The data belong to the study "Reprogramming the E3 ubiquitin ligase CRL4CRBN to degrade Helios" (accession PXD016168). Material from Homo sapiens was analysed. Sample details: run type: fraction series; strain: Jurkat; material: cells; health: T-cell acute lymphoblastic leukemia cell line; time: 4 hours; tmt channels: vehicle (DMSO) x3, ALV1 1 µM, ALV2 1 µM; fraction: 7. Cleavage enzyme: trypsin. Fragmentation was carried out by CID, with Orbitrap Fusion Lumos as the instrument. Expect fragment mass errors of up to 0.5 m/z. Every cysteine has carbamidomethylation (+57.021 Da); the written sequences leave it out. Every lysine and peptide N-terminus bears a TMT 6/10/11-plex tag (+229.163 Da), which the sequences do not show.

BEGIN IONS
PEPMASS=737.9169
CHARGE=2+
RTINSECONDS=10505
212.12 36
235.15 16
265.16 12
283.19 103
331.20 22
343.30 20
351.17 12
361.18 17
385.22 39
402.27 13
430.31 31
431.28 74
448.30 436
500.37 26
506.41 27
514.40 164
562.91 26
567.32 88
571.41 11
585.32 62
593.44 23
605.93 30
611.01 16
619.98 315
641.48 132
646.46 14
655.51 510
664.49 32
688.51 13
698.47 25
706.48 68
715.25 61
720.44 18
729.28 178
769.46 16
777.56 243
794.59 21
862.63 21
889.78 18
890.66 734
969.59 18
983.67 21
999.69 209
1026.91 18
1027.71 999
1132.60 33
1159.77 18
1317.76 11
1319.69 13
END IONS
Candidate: LYSLALHPNAF
Confidence: 0.99
Theoretical neutral mass: 1473.8183 Da; Cleavages seen: 10 of 10; From protein: DNA-dependent protein kinase catalytic subunit (PRKDC, P78527); Residues: 1063-1073; Termini: one end was not made by the enzyme; Order not fixed by the main ion series: none
Explained peaks: 343.30 (b1), 385.22 (y7^2), 430.31 (y4-H2O), 431.28 (y4-NH3), 448.30 (y4), 506.41 (b2), 514.40 (b7^2), 562.91 (b8^2), 585.32 (y5), 593.44 (b3), 619.98 (b9^2), 655.51 (b10^2), 688.51 (b4-H2O), 698.47 (y6), 706.48 (b4), 729.28 (prec-H2O^2), 777.56 (b5), 862.63 (a6), 890.66 (b6), 999.69 (a7), 1027.71 (b7), 1132.60 (y10)